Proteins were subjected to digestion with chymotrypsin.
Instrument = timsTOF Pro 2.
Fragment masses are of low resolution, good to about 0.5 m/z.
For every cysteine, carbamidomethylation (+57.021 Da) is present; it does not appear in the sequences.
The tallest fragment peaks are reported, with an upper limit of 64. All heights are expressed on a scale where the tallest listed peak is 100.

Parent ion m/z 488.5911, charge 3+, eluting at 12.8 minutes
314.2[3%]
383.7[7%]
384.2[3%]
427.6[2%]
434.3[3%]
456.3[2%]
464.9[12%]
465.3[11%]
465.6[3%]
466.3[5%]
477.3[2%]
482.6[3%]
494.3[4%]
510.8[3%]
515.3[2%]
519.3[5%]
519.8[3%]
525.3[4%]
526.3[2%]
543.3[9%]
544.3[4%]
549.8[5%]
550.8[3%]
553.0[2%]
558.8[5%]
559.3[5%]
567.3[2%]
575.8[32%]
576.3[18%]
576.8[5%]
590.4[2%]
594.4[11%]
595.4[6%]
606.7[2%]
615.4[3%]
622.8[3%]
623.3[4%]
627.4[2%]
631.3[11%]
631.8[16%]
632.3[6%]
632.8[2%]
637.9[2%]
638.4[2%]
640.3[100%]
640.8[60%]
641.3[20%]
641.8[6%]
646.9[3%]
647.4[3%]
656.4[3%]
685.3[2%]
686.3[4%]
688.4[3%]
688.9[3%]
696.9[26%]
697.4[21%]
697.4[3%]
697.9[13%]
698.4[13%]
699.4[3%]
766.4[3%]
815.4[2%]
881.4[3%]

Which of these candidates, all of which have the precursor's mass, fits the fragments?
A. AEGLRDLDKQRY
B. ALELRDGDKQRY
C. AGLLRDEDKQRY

ALELRDGDKQRY, listed as B. b and y ions matched: 5 for A, 13 for B and 5 for C.

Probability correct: 0.99
Assignments: y(4) 594.4; y(6) 766.4; y(7) 881.4; y(9)²⁺ 575.8; y(10)²⁺ 640.3; y(11)²⁺ 696.9; y(11)³⁺ 464.9; b(3) 314.2; y(10)-H2O²⁺ 631.3